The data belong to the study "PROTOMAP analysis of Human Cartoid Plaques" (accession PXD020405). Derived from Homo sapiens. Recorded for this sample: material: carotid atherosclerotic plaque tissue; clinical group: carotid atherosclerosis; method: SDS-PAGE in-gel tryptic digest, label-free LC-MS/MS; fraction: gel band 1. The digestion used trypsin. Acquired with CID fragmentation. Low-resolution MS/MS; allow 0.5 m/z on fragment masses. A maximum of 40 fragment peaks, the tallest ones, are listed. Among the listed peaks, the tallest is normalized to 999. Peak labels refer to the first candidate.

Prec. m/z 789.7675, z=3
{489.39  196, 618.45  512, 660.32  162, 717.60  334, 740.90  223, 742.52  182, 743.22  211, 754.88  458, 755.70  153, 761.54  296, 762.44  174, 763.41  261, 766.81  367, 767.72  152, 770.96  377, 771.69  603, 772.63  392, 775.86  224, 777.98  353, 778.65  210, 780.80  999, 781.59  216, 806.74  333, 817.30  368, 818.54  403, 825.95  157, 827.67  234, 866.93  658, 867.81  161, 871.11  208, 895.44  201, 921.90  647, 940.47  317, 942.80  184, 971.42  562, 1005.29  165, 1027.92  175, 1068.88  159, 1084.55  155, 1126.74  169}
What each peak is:
y(3)	489.39
y(4)	618.45
y(5)	717.60
y(6)	818.54
y(13)²⁺	770.96
y(14)²⁺	806.74
y(15)²⁺	871.11
y(16)²⁺	921.90
y(17)²⁺	971.42
y(18)²⁺	1027.92
y(19)²⁺	1084.55
b(8)	827.67
b(15)²⁺	775.86
b(16)²⁺	825.95
b(18)²⁺	940.47
b(16)-H2O²⁺	817.30
Sequence: AELLVTEAPSKPITVTVEE[Carbamidomethyl]QR
ID confidence: 0.60
Could also be: AELLVTEAPSKPITVTVE[Carbamidomethyl]EQR, probability 0.10